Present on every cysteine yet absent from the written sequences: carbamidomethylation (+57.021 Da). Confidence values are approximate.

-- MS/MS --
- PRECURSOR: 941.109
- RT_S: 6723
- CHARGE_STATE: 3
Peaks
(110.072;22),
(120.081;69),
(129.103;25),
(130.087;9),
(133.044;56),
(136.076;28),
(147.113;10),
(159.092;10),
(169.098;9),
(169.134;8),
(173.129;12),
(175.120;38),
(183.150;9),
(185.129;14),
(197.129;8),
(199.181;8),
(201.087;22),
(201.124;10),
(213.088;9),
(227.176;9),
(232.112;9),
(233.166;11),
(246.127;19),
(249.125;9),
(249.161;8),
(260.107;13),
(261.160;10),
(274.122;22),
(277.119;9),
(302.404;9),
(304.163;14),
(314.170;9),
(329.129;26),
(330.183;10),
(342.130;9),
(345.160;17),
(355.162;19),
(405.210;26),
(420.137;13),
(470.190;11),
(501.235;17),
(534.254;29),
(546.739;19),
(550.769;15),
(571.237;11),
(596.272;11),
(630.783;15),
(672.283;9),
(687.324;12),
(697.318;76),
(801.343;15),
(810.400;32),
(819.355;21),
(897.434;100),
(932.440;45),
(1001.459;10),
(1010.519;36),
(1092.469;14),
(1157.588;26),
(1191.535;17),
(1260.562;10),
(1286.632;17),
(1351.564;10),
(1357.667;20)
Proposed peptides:
1. DPEQTTFICVCIAEFLSLYETER (99%)
Modified residues: only the fixed ones
Elemental formula: C124H189N29O42S2
Theoretical neutral mass: 2820.2986 Da
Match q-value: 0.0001
Protein: ATPase GET3 (GET3, O43681)
Position in protein: 238-260
Neutral mass: 2820.305 Da
Interpreted peaks: imm(F) at 120.081; imm(C(cam)) at 133.044; imm(Y) at 136.076; int LS-CO at 173.129; y1 at 175.120; int IA at 185.129; int AE at 201.087; int LS at 201.124; b2 at 213.088; int CV-CO at 232.112; int FI-CO at 233.166; int IC-CO at 246.127; int TF at 249.125; int CV at 260.107; int FI at 261.160; int IC at 274.122; int EF at 277.119; y2 at 304.163; int IAE at 314.170; b3 at 342.130; int CIA at 345.160; int PEQ at 355.162; y3 at 405.210; int CVC at 420.137; b4 at 470.190; y4 at 534.254; b5 at 571.237; b6 at 672.283; y5 at 697.318; b7-H2O at 801.343; y6 at 810.400; b7 at 819.355; y7 at 897.434; b8 at 932.440; y8 at 1010.519; b9 at 1092.469; y9 at 1157.588; b10 at 1191.535; y10 at 1286.632; b11 at 1351.564; y11 at 1357.667

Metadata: Species sampled: Homo sapiens. Sample conditions: strain: U2OS; material: cells; treatment: MG132 (proteasome inhibitor); dose: 10 µM; time: 4 h; medium: DMEM with 10% fetal bovine serum; extract: diGly (K-ε-GG) antibody enrichment; fraction: pool P1. Proteins were digested with trypsin. Acquisition: HCD on Q Exactive.